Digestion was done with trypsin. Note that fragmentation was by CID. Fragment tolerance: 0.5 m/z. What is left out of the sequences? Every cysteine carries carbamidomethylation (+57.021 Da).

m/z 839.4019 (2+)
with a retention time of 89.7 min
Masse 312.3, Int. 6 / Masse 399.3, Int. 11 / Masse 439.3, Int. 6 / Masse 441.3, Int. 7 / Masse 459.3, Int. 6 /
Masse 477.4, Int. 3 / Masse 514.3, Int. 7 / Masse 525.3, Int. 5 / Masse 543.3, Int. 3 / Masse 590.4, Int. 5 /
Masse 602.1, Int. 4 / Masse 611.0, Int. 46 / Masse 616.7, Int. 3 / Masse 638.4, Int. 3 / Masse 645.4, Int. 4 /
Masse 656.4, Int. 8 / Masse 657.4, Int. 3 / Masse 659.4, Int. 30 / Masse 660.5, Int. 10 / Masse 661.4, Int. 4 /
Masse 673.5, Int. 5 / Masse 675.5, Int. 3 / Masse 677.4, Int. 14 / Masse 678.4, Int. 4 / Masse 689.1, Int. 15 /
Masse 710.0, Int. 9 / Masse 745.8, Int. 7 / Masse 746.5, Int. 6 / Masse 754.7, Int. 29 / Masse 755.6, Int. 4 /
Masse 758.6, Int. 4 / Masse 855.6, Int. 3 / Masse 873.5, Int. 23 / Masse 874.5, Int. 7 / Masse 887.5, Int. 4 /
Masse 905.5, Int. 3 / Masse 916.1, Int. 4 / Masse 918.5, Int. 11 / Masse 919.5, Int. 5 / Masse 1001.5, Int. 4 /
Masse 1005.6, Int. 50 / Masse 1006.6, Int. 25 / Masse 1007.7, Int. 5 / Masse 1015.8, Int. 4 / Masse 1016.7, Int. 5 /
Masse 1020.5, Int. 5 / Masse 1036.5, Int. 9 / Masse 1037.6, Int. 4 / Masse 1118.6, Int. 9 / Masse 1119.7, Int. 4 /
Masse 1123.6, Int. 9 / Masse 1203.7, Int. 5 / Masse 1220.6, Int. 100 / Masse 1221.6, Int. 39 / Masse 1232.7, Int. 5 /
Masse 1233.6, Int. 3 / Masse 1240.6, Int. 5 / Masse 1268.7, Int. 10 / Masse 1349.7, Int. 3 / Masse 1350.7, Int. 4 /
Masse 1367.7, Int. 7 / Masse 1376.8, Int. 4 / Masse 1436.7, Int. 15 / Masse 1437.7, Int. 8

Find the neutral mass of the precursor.
1676.789 Da [(m/z − 1.00728) × 2].

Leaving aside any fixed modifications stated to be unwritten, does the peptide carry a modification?
Negative.

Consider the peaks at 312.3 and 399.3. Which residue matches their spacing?
The two peaks differ by 87.0; this matches serine (S), residue mass 87.0.

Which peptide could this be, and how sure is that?
GIMGSNISIQYDSHR (near certain, 99%)

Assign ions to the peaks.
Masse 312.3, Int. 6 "y2" / Masse 399.3, Int. 11 "y3" / Masse 439.3, Int. 6 "n/a" / Masse 441.3, Int. 7 "n/a" / Masse 459.3, Int. 6 "n/a" /
Masse 477.4, Int. 3 "n/a" / Masse 514.3, Int. 7 "y4" / Masse 525.3, Int. 5 "n/a" / Masse 543.3, Int. 3 "b6-NH3" / Masse 590.4, Int. 5 "n/a" /
Masse 602.1, Int. 4 "n/a" / Masse 611.0, Int. 46 "n/a" / Masse 616.7, Int. 3 "n/a" / Masse 638.4, Int. 3 "n/a" / Masse 645.4, Int. 4 "a7" /
Masse 656.4, Int. 8 "b7-NH3" / Masse 657.4, Int. 3 "b7-NH3 isotope" / Masse 659.4, Int. 30 "y5-H2O" / Masse 660.5, Int. 10 "y5-H2O isotope" / Masse 661.4, Int. 4 "n/a" /
Masse 673.5, Int. 5 "b7" / Masse 675.5, Int. 3 "n/a" / Masse 677.4, Int. 14 "y5" / Masse 678.4, Int. 4 "y5 isotope" / Masse 689.1, Int. 15 "y12^2+" /
Masse 710.0, Int. 9 "n/a" / Masse 745.8, Int. 7 "n/a" / Masse 746.5, Int. 6 "n/a" / Masse 754.7, Int. 29 "y13^2+" / Masse 755.6, Int. 4 "n/a" /
Masse 758.6, Int. 4 "n/a" / Masse 855.6, Int. 3 "b9-H2O" / Masse 873.5, Int. 23 "b9" / Masse 874.5, Int. 7 "b9 isotope" / Masse 887.5, Int. 4 "n/a" /
Masse 905.5, Int. 3 "n/a" / Masse 916.1, Int. 4 "n/a" / Masse 918.5, Int. 11 "y7" / Masse 919.5, Int. 5 "y7 isotope" / Masse 1001.5, Int. 4 "b10" /
Masse 1005.6, Int. 50 "y8" / Masse 1006.6, Int. 25 "y8 isotope" / Masse 1007.7, Int. 5 "n/a" / Masse 1015.8, Int. 4 "n/a" / Masse 1016.7, Int. 5 "n/a" /
Masse 1020.5, Int. 5 "n/a" / Masse 1036.5, Int. 9 "n/a" / Masse 1037.6, Int. 4 "n/a" / Masse 1118.6, Int. 9 "y9" / Masse 1119.7, Int. 4 "y9 isotope" /
Masse 1123.6, Int. 9 "n/a" / Masse 1203.7, Int. 5 "n/a" / Masse 1220.6, Int. 100 "n/a" / Masse 1221.6, Int. 39 "n/a" / Masse 1232.7, Int. 5 "y10" /
Masse 1233.6, Int. 3 "y10 isotope" / Masse 1240.6, Int. 5 "n/a" / Masse 1268.7, Int. 10 "n/a" / Masse 1349.7, Int. 3 "b13-NH3" / Masse 1350.7, Int. 4 "n/a" /
Masse 1367.7, Int. 7 "n/a" / Masse 1376.8, Int. 4 "y12" / Masse 1436.7, Int. 15 "n/a" / Masse 1437.7, Int. 8 "n/a"

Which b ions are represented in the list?
b7, b9 and b10.